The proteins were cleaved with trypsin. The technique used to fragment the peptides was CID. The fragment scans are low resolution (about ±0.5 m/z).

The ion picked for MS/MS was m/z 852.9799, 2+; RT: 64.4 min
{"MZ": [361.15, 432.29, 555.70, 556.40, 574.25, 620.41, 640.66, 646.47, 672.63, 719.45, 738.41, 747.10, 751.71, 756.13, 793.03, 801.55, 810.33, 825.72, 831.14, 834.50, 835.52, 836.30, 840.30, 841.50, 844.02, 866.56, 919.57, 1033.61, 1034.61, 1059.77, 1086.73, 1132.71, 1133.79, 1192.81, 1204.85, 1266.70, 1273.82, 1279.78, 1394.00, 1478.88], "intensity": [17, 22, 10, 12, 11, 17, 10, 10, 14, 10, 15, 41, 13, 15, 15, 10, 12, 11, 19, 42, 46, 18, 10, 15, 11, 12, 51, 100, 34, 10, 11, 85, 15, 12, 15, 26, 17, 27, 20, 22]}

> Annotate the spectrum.
361.15 is y3; 432.29 is y4; 646.47 is y6; 919.57 is y9; 1033.61 is y10; 1132.71 is y11; 1279.78 is y12; 640.66 is y12²⁺; 1394.00 is y13; 747.10 is y14²⁺; 672.63 is b6; 1059.77 is b10; 1273.82 is b12; 556.40 is b5-NH3; 844.02 is precursor-H2O²⁺; 1034.61 is y10 13C; 1133.79 is y11 13C

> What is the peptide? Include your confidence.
{"LVVNFVNGDTTIATIK": "99%"}

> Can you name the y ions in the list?
y3, y4, y6, y9, y10, y11, y12, y13 and y14.

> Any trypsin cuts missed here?
No.

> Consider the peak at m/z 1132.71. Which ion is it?
Peak at m/z 1132.71, assigned y11: the last 11 residues (VNGDTTIATIK), charge 1+.